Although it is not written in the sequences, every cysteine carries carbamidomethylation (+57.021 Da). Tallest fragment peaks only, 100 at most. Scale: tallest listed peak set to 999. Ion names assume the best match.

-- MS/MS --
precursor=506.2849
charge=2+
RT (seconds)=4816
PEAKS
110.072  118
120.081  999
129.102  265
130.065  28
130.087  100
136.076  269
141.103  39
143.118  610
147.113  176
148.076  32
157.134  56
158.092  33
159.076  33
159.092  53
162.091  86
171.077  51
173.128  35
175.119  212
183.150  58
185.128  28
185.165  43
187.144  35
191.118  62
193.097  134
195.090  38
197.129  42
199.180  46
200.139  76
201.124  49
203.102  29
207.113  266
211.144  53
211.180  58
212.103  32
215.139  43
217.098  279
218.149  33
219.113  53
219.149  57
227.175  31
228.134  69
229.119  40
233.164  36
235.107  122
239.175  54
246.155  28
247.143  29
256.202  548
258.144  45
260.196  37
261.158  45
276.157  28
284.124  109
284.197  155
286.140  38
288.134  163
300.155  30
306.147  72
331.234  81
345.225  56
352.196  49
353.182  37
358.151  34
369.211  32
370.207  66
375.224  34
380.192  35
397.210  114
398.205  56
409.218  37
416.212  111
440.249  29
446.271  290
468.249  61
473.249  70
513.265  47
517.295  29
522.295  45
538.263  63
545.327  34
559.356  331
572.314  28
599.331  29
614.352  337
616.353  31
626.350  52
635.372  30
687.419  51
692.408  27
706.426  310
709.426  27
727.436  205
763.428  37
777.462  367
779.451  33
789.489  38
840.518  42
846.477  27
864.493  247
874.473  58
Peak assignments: 120.081 immonium F | 777.462 y7 | 559.356 y5 | 706.426 y6 | 446.271 y4 | 217.098 b2-H2O | 207.113 a2 | 864.493 y8 | 175.119 y1 | 288.134 b3-H2O | 235.107 b2 | 306.147 b3 | 345.225 y3 | 158.092 y1-NH3 | 246.155 y2 | 846.477 y8-H2O
Top hit: FSAFLTVAR
Certainty: 99%
Mods: none
Formula: C48H74N12O12
Matched intensity: 38%
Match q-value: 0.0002
Source protein: Cytosol aminopeptidase (GEV33_010613, A0A8J6HCZ0)

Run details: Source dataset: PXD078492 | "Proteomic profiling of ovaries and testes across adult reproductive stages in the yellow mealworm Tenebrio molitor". Organism(s): Tenebrio molitor. The protease here was trypsin. Setup: Q Exactive HF, HCD.